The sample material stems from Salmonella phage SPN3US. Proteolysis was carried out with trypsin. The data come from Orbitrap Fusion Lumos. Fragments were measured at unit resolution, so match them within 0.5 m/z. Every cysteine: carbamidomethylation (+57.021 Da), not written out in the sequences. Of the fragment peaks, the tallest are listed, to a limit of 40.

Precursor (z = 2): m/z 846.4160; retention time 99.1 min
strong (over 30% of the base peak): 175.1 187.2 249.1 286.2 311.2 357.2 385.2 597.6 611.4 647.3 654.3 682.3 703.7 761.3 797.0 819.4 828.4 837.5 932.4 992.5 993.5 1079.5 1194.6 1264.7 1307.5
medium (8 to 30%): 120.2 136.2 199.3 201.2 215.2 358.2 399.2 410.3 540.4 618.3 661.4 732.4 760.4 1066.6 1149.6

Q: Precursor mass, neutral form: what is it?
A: By the relation M = (m/z − 1.00728) × 2, M is 1690.817 Da.

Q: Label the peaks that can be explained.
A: 175.1 (y1 +R), 611.4 (y4 +CFE), 682.3 (y5 +A), 819.4 (y6 +H), 932.4 (y7 +I), 1079.5 (y8 +F), 540.4 (y8++), 1194.6 (y9 +D), 1307.5 (y10 +I), 654.3 (y10++), 703.7 (y11++ +V), 761.3 (y12++ +D), 797.0 (y13++ +A), 286.2 (b3 +VAD), 385.2 (b4 +V), 760.4 (b7 +IDF), 992.5 (b9-H2O), 357.2 (a4), 732.4 (a7), 837.5 (precursor-H2O++), 120.2 (imm F)

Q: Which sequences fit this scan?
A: VADVIDFIHACFER
Conf.: very high, 99%
Competing matches: none found

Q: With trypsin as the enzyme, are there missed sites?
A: No, none.

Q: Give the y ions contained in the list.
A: y1, y4, y5, y6, y7, y8, y9, y10, y11, y12 and y13.

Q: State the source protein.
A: Putative radical SAM superfamily protein 1 (SPN3US_0163, G5DEQ6), residues 41 to 54.

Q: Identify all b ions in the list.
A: b3, b4 and b7.